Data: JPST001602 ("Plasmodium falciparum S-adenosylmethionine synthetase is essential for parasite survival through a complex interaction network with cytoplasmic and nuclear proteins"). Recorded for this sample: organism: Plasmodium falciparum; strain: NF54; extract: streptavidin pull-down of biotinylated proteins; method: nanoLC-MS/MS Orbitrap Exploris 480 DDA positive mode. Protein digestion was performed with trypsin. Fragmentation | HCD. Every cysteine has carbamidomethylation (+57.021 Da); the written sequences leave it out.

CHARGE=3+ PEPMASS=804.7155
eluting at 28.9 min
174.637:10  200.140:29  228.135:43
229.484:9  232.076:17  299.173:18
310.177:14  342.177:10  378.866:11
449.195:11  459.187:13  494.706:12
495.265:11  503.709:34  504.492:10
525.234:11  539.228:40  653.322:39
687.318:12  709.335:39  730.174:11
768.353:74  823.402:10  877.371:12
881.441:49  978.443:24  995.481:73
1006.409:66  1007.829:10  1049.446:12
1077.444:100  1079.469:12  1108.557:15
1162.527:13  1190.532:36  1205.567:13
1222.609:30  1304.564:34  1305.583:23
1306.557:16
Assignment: ACIRDCTEALNLNIDSANAYK [near certain, 99%]
Mods: only the fixed ones
Molecular formula: C99H162N30O36S2
Calculated monoisotopic mass: 2411.1209 Da
Precursor error: +1.5 ppm
Intensity explained: 83%
Bond coverage: 11 of 20
Precursor neutral mass: 2411.125 Da
Stretches of unproven order: A1-C2, I3-T7, S16-A19, Y20-K21
Identified fragments: 1077.444 (b9+) | 768.353 (y7+) | 995.481 (y9+) | 1006.409 (b8+) | 881.441 (y8+) | 228.135 (int(LN)) | 539.228 (b9++) | 709.335 (b12++) | 653.322 (y6+) | 1190.532 (b10+) | 503.709 (b8++) | 1304.564 (b11+) | 1222.609 (y11+) | 200.140 (int(LN-CO)) | 978.443 (y9-NH3+) | 299.173 (int(ALN)) | 232.076 (b2+) | 1108.557 (y10+) | 310.177 (y2+) | 1162.527 (y20-NH3++) | 1205.567 (y11-NH3+) | 494.706 (b8-H2O++) | 877.371 (b7+) | 1049.446 (a9+) | 342.177 (int(NLN))